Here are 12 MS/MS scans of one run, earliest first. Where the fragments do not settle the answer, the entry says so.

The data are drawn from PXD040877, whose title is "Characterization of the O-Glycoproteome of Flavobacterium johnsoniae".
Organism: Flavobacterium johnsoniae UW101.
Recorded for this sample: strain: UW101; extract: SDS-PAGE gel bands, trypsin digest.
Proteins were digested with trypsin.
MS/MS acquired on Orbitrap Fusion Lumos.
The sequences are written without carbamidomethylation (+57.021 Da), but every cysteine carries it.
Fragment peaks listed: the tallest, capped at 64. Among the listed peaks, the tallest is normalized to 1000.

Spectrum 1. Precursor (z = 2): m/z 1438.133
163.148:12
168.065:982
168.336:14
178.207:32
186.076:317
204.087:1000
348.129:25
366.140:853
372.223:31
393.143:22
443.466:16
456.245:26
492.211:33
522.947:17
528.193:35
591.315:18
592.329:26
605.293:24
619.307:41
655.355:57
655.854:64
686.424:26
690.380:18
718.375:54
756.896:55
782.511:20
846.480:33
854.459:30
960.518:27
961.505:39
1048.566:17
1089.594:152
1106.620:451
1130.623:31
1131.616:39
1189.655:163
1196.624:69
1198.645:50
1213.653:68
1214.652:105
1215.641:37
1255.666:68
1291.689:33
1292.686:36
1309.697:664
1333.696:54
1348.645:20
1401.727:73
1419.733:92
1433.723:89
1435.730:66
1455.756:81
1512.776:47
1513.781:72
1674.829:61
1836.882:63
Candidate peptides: unidentified
Neutral mass: 2874.251 Da

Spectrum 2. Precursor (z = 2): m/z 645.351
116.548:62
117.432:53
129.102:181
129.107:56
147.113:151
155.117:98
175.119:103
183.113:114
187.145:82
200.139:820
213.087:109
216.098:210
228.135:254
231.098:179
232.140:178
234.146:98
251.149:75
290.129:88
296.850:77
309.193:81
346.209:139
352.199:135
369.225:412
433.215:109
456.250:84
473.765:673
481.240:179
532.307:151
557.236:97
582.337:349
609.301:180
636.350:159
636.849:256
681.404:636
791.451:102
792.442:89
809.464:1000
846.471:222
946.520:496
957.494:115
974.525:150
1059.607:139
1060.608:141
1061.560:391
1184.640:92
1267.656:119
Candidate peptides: no peptide assigned
Neutral mass: 1288.687 Da

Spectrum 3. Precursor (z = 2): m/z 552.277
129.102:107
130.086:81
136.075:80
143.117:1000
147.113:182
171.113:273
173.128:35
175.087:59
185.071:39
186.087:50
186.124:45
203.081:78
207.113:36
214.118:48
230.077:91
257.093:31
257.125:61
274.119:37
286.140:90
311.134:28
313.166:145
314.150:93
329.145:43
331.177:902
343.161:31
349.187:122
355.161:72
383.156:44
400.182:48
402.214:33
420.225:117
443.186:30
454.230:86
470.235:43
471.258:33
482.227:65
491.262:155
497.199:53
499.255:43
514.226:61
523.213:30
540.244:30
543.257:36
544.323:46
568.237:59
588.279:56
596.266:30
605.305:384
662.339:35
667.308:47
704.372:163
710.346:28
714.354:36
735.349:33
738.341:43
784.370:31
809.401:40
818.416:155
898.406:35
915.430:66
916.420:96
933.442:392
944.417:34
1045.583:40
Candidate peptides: no reliable match
Neutral mass: 1102.539 Da

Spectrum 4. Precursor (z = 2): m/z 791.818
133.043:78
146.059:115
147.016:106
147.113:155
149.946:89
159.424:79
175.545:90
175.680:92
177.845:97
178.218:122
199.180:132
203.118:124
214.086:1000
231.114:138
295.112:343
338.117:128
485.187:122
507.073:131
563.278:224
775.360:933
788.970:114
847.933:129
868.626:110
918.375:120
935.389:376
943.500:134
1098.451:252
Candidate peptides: not identified
Neutral mass: 1581.621 Da

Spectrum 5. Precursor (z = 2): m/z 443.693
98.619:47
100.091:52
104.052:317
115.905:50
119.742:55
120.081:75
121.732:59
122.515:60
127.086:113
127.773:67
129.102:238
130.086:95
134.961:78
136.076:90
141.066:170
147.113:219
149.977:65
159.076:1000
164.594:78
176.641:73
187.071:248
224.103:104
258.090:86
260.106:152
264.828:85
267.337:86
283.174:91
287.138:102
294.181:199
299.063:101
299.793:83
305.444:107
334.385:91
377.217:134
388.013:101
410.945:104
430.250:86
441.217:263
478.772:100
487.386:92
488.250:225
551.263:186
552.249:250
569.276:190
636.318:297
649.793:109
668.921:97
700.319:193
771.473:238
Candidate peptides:
1. DAMQM[Oxidation]FK 90%
Matched intensity: 56%; Protein: Uncharacterized protein (Fjoh_0601, A5FMD1); Species: Flavobacterium johnsoniae; Neutral mass: 885.371 Da; Residues whose order the peaks leave open: D1-A2
Assignments:
98.619:47 "none"
100.091:52 "none"
104.052:317 "imm(M)"
115.905:50 "none"
119.742:55 "none"
120.081:75 "imm(F)"
121.732:59 "none"
122.515:60 "none"
127.086:113 "none"
127.773:67 "none"
129.102:238 "y1-H2O"
130.086:95 "y1-NH3"
134.961:78 "none"
136.076:90 "none"
141.066:170 "none"
147.113:219 "y1"
149.977:65 "none"
159.076:1000 "a2"
164.594:78 "none"
176.641:73 "none"
187.071:248 "b2"
224.103:104 "none"
258.090:86 "none"
260.106:152 "internal MQ"
264.828:85 "none"
267.337:86 "none"
283.174:91 "none"
287.138:102 "none"
294.181:199 "y2"
299.063:101 "none"
299.793:83 "none"
305.444:107 "none"
334.385:91 "none"
377.217:134 "y3-CH4SO"
388.013:101 "none"
410.945:104 "none"
430.250:86 "none"
441.217:263 "y3"
478.772:100 "none"
487.386:92 "none"
488.250:225 "none"
551.263:186 "y4-H2O"
552.249:250 "y4-NH3"
569.276:190 "y4"
636.318:297 "y5-CH4SO"
649.793:109 "none"
668.921:97 "none"
700.319:193 "y5"
771.473:238 "none"

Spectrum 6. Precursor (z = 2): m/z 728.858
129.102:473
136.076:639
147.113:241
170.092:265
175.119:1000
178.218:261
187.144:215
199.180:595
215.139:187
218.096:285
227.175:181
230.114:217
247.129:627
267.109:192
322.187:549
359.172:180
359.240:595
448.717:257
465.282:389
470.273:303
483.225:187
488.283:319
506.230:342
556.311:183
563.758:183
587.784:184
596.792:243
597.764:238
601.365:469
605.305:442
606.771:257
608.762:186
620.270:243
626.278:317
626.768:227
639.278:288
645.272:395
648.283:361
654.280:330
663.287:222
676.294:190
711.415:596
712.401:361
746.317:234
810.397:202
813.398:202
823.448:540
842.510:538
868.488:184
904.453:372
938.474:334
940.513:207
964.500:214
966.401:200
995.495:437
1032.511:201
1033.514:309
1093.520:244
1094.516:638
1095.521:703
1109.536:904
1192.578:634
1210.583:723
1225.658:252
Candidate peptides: unidentified
Neutral mass: 1455.701 Da

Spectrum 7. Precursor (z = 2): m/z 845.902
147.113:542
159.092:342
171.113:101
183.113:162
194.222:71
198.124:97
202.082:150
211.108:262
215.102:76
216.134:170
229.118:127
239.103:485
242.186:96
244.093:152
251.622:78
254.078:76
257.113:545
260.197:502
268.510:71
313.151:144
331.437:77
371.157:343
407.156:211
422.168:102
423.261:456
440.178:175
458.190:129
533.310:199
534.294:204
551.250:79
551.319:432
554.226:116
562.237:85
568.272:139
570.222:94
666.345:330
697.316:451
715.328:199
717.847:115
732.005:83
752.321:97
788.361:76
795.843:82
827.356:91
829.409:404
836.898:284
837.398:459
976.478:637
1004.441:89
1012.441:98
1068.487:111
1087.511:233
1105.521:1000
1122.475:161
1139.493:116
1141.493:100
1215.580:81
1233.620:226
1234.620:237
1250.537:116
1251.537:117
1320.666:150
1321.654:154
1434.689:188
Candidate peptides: unassigned
Neutral mass: 1689.789 Da

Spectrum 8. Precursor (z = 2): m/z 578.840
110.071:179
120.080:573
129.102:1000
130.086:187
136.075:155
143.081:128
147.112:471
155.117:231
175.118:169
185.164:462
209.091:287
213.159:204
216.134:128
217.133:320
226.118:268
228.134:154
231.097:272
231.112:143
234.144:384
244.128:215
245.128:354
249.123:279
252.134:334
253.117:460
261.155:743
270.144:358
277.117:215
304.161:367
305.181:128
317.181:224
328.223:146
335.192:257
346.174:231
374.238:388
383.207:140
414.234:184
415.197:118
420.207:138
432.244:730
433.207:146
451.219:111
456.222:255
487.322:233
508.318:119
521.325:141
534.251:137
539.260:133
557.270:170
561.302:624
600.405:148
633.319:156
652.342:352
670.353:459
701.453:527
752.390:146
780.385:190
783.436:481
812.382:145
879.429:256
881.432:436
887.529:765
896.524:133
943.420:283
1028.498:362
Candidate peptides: none found
Neutral mass: 1155.665 Da

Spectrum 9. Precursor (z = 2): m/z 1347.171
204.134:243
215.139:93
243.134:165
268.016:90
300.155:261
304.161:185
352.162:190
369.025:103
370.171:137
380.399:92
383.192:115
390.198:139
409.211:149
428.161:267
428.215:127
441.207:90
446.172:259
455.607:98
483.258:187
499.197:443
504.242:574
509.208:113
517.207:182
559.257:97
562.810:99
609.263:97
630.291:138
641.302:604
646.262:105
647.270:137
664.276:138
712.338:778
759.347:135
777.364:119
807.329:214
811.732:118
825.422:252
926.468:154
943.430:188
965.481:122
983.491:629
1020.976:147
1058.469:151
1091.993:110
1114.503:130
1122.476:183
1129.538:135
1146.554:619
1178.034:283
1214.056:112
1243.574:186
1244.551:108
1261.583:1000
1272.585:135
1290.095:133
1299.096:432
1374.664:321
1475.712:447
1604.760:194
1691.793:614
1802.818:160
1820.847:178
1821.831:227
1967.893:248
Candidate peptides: not identified
Neutral mass: 2692.327 Da

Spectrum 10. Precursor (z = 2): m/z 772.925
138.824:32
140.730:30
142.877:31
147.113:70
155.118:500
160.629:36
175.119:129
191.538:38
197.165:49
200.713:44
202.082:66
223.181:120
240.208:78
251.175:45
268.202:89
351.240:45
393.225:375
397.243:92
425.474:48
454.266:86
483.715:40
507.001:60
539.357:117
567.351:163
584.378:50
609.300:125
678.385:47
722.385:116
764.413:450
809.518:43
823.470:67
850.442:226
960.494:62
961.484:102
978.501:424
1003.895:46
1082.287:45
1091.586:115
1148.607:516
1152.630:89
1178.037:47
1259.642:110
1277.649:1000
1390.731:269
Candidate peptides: not identified
Neutral mass: 1543.835 Da

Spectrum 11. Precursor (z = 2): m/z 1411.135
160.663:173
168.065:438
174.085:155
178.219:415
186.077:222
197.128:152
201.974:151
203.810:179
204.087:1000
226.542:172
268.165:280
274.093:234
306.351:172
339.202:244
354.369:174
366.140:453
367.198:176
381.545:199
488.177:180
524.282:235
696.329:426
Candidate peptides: unknown
Neutral mass: 2820.255 Da

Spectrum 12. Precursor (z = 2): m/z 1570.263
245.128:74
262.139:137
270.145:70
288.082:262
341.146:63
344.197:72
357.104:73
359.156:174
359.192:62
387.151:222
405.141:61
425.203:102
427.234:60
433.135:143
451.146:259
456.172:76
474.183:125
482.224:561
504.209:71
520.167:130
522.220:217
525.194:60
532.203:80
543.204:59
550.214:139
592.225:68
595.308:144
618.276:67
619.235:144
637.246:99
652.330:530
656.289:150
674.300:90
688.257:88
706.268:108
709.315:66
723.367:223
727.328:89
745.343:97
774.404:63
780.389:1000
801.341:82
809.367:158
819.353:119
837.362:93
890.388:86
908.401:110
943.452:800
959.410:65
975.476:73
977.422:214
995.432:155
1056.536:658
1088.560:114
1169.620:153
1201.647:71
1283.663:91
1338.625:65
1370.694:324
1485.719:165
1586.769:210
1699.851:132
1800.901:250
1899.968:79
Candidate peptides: unknown
Neutral mass: 3138.511 Da